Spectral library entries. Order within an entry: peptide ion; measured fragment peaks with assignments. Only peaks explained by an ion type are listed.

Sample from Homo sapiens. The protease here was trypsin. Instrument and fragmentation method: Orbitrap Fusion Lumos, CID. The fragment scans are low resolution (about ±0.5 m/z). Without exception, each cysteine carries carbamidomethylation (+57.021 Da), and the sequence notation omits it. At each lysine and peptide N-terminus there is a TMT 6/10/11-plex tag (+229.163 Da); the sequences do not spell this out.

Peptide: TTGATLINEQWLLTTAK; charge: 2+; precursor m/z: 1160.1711
447.21	30	y2
548.22	41	y3
560.26	38	b4
649.39	82	y4
650.41	33	y4 iso1
661.31	61	b5
756.47	37	b6-H2O
762.53	63	y5
763.46	27	y5 iso1
774.46	91	b6
875.55	39	y6
887.52	100	b7
888.63	50	b7 iso1
1001.61	32	b8
1061.63	36	y7
1258.72	31	b10
1432.88	60	y10
1444.79	28	b11
1545.88	41	y11
1557.80	44	b12
1670.94	28	b13
Match confidence: 99%

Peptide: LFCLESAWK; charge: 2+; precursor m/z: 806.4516
376.31	49	y1
562.35	71	y2
720.43	91	y4
797.40	76	precursor-H2O(2+)
849.42	38	y5
875.46	50	b5-NH3
892.56	75	b5
961.55	97	b6-H2O
962.55	83	y6
963.58	47	y6 iso1
1050.49	41	b7
1122.60	87	y7
1269.84	100	y8
Match confidence: 99%